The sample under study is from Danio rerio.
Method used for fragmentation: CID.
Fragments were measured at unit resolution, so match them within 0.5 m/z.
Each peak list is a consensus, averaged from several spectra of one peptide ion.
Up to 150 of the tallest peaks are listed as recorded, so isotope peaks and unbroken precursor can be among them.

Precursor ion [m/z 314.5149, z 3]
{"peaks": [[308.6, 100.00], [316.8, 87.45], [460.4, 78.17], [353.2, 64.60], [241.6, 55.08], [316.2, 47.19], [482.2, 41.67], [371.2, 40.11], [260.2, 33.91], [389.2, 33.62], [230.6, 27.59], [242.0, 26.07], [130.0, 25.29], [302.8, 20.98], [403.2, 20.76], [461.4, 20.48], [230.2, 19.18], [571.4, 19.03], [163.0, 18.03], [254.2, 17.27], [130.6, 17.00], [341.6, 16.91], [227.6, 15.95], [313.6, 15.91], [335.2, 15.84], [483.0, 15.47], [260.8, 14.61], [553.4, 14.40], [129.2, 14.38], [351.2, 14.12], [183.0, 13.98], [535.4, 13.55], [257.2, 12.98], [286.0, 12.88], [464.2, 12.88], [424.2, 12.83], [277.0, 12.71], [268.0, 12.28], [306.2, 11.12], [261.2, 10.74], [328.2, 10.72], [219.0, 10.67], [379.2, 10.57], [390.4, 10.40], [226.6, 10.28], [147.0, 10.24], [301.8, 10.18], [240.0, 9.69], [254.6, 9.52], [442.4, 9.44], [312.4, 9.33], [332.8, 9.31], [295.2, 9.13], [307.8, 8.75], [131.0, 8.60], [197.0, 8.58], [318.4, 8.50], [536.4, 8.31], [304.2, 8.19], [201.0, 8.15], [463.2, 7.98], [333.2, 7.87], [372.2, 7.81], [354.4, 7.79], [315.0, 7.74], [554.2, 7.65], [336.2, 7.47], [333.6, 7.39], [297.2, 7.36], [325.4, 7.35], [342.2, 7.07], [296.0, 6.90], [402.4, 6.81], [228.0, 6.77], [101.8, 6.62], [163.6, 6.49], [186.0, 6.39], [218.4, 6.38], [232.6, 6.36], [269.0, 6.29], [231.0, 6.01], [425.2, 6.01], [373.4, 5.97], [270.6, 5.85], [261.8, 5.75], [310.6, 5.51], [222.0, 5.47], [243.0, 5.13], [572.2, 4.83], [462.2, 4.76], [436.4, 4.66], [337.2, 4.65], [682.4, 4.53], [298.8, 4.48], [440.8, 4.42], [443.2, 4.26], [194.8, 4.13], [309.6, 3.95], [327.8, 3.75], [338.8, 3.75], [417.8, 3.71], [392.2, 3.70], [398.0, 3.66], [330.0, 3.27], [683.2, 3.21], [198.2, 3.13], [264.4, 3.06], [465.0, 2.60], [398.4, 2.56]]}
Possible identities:
1) E[Glu->pyro-Glu]KIEAELK | almost certain, 99%
Theoretical neutral mass: 940.5229 Da; Matched intensity: 38%; Bond coverage: 5 of 7; Order taken from the database: E1-I3
Peak assignments: 308.6 = parent-18^3+, 460.4 = y4, 353.2 = b3, 241.6 = b4^2+, 482.2 = b4, 371.2 = y3-18, 260.2 = y2, 389.2 = y3, 230.6 = y4^2+, 461.4 = y4 13C, 341.6 = b6^2+, 335.2 = b3-18, 464.2 = b4-18, 390.4 = y3 13C, 147.0 = y1, 295.2 = y5^2+, 354.4 = b3 13C, 682.4 = b6